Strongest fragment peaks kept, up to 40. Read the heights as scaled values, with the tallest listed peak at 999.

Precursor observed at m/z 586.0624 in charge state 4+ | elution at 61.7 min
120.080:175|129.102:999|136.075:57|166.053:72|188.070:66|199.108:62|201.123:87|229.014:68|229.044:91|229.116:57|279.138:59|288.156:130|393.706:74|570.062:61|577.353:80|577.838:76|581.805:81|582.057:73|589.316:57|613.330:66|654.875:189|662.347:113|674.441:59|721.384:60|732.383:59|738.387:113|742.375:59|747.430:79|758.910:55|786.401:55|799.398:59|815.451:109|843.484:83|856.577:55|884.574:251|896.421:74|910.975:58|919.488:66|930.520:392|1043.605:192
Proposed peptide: KEVFDNDGKPRVDILKAHLM[Oxidation] (fairly confident)
Mods: oxidation on M20
Matched intensity: 27%
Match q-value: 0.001
Species: Homo sapiens
Precursor neutral mass: 2340.220 Da
Residues the ladder does not order: E2-V3, D5-D7, G8-K9, P10-H18
Peak assignments: 654.88 = y11^2+ | 120.08 = immonium F | 662.35 = y17^3+ | 738.39 = y19^3+ | 581.81 = parent-17^4+ | 747.43 = y13^2+ | 582.06 = parent-17^4+ 13C | 166.05 = y1 | 919.49 = y16^2+ | 613.33 = y16^3+ | 570.06 = parent-64^4+ | 742.38 = b13-17^2+ | 279.14 = y2 | 910.98 = y16-17^2+

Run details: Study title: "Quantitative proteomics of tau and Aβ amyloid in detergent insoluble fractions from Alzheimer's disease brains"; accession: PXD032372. Taxonomy: Homo sapiens. Sample details: material: frontal cortex; clinical group: Alzheimer's disease. For digestion, Lys-N was used. Data were collected with HCD fragmentation on Orbitrap Eclipse.